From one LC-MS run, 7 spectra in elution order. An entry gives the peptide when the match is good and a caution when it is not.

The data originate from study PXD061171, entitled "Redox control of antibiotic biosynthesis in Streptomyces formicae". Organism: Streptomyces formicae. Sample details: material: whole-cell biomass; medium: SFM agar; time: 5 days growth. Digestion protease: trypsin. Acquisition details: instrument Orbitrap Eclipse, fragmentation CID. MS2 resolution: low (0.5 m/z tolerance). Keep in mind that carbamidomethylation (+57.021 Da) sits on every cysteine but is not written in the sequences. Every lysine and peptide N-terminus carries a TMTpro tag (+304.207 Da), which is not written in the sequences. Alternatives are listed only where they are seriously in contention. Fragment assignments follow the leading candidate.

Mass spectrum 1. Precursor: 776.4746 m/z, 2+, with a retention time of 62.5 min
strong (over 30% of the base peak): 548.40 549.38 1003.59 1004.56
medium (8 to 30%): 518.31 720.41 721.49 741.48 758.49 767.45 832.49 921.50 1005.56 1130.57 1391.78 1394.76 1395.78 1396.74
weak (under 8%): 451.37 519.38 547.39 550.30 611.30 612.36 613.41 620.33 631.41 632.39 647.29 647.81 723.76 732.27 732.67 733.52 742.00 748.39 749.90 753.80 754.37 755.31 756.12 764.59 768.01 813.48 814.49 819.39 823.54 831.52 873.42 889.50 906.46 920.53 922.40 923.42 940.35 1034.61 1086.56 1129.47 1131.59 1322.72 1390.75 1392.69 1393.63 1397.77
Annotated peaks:
* 451.37 = y1
* 518.31 = b3
* 519.38 = b3+i
* 548.40 = y2
* 631.41 = b4
* 720.41 = y4
* 813.48 = b6-18
* 814.49 = b6-18+i
* 819.39 = y5
* 831.52 = b6
* 920.53 = y6
* 1003.59 = b8
Sequence: GGVITVGDPK picked at isotope +1 (0.99)
Species: Streptomyces formicae
Precursor neutral mass: 1550.935 Da (M+1 peak)

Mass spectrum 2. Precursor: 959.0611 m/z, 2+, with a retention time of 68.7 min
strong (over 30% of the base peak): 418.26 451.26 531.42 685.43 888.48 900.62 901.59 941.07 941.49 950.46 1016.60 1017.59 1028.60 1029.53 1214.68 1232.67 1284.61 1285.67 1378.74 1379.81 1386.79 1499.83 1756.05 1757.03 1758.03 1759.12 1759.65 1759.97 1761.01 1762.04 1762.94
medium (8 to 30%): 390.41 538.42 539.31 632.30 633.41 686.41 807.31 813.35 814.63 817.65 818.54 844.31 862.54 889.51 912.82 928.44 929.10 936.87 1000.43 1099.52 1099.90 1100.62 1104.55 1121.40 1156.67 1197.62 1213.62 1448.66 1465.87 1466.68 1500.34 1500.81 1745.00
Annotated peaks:
* 390.41 = a1
* 418.26 = b1
* 451.26 = y1
* 531.42 = b2
* 538.42 = y2
* 632.30 = b3
* 685.43 = y3
* 686.41 = y3+i
* 813.35 = y4
* 817.65 = b5
* 888.48 = b6
* 889.51 = b6+i
* 900.62 = y5
* 1017.59 = b7
* 1029.53 = y6
* 1100.62 = y7
* 1104.55 = b8
* 1197.62 = y8-17
* 1214.68 = y8
* 1232.67 = b9
* 1285.67 = y9
* 1379.81 = b10
* 1386.79 = y10
* 1466.68 = b11
* 1499.83 = y11
Sequence: LLTANAQ(deam)SQFSK (0.40); LLTAN(deam)AQSQFSK (0.35); LLTANAQSQFSK picked at isotope +1 (0.10)
Either deamidation, or the instrument picked a heavier isotope.
Species: Streptomyces formicae
Precursor neutral mass: 1916.108 Da

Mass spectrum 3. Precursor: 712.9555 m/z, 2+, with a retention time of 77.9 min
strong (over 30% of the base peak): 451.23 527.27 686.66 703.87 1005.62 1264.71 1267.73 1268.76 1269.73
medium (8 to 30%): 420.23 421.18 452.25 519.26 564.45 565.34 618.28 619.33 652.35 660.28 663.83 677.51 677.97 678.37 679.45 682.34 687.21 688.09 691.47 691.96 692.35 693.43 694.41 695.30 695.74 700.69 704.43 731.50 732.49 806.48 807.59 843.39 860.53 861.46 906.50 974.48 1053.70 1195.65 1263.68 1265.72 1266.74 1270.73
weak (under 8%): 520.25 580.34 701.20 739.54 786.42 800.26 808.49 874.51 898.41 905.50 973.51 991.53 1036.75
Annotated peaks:
* 420.23 = b1
* 421.18 = b1+i
* 451.23 = y1
* 452.25 = y1+i
* 519.26 = b2
* 564.45 = y2
* 618.28 = b3
* 693.43 = y3
* 703.87 = precursor-18(2+)
* 731.50 = b4
* 806.48 = y4
* 860.53 = b5
* 905.50 = y5
* 973.51 = b6
Sequence: DVVLELK picked at isotope +1 (0.90)
Species: Streptomyces formicae
Precursor neutral mass: 1423.896 Da (M+1 peak)

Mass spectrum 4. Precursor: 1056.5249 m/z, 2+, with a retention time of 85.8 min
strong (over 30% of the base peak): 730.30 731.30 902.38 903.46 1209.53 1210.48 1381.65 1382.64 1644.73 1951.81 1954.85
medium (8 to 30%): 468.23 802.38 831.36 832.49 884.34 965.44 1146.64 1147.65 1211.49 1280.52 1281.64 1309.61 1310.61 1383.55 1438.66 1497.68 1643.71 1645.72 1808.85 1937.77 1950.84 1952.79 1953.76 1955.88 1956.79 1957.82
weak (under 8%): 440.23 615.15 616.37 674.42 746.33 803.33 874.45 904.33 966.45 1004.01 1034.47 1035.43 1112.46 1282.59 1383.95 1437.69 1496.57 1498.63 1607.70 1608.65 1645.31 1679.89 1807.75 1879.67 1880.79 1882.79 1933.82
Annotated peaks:
* 440.23 = a1
* 468.23 = b1
* 615.15 = b2
* 674.42 = y6
* 730.30 = b3
* 802.38 = y8
* 831.36 = b4
* 874.45 = a5
* 884.34 = b5-18
* 902.38 = b5
* 965.44 = y9
* 966.45 = y9+i
* 1112.46 = y10
* 1146.64 = b7
* 1209.53 = y11
* 1280.52 = y12
* 1281.64 = a8
* 1309.61 = b8
* 1381.65 = y13
* 1437.69 = b10
* 1496.57 = y14
* 1607.70 = b12
* 1643.71 = y15
* 1807.75 = b14
Sequence: YFDTAPFYGAGLAEER picked at isotope +1 (0.99)
Species: Streptomyces formicae
Precursor neutral mass: 2111.035 Da (M+1 peak)

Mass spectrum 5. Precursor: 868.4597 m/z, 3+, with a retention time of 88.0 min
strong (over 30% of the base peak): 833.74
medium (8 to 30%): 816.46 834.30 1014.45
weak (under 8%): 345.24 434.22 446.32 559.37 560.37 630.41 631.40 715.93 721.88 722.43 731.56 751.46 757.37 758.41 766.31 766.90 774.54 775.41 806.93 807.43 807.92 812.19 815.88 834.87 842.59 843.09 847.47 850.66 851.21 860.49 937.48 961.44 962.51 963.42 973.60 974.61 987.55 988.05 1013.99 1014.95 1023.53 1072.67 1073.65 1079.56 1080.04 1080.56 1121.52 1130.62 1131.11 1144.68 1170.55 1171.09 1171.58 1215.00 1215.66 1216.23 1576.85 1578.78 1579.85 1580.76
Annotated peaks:
* 434.22 = b1
* 446.32 = y4
* 559.37 = y5
* 630.41 = y6
* 631.40 = y6+i
* 721.88 = b13-18(2+)
* 731.56 = y7
* 758.41 = b5
* 766.31 = b14(2+)
* 815.88 = b15(2+)
* 842.59 = y8-18
* 860.49 = y8
* 973.60 = y9
* 974.61 = y9+i
* 987.55 = b7
* 1013.99 = b19-18(2+)
* 1072.67 = y10
Sequence: EGPGINDNGSGSAAVLETALTVAR (0.90)
Species: Streptomyces formicae
Precursor neutral mass: 2602.357 Da
Termini: one end was not made by the enzyme

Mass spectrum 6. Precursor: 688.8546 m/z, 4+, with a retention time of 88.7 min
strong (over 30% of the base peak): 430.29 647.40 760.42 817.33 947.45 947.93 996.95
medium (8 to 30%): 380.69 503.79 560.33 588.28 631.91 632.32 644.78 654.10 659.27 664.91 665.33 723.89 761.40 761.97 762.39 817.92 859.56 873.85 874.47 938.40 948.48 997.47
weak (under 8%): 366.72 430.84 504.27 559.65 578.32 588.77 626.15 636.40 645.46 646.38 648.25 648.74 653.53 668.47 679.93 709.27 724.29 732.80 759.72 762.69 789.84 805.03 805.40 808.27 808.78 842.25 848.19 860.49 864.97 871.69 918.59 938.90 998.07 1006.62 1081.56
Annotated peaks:
* 430.29 = y11(3+) or b5(2+)
* 588.28 = y10(2+)
* 632.32 = y16(3+)
* 644.78 = y11(2+)
* 647.40 = b3
* 648.25 = b3+i
* 665.33 = y17(3+)
* 723.89 = b10-18(2+)
* 817.33 = y14(2+)
* 859.56 = b5
* 860.49 = b5+i
* 873.85 = y15(2+)
* 874.47 = y7
* 947.45 = y16(2+)
* 996.95 = y17(2+)
* 1006.62 = b6
Sequence: IN(deam)NIVFLDTELGDEEDVAERR (0.55); INN(deam)IVFLDTELGDEEDVAERR (0.40)
Same sequence; the site is what is uncertain.
Species: Streptomyces formicae
Precursor neutral mass: 2751.389 Da

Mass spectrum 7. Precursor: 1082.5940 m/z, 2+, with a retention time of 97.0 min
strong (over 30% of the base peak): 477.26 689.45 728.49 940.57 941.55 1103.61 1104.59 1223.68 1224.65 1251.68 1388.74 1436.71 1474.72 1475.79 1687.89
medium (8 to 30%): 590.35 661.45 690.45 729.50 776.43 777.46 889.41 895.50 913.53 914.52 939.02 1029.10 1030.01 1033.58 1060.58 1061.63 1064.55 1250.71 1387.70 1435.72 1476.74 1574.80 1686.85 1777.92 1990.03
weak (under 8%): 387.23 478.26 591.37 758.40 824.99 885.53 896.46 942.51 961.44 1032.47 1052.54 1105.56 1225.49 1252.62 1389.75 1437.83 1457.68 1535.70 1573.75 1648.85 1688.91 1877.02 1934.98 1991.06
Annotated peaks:
* 387.23 = y3
* 477.26 = b2
* 478.26 = b2+i
* 590.35 = b3
* 591.37 = b3+i
* 661.45 = a4
* 689.45 = b4
* 690.45 = b4+i
* 728.49 = y6
* 729.50 = y6+i
* 758.40 = b5-18
* 776.43 = b5
* 777.46 = b5+i
* 885.53 = a6
* 895.50 = b6-18
* 913.53 = b6
* 914.52 = b6+i
* 940.57 = y8
* 1032.47 = a7
* 1060.58 = b7
* 1103.61 = y9
* 1223.68 = b8
* 1250.71 = y10
* 1387.70 = y11
* 1435.72 = b10
* 1457.68 = y12-17
* 1474.72 = y12
* 1573.75 = y13
* 1686.85 = y14
Sequence: GDLVSHFYPDVIEVLR picked at isotope +1 (0.99)
Species: Streptomyces formicae
Precursor neutral mass: 2163.173 Da (M+1 peak)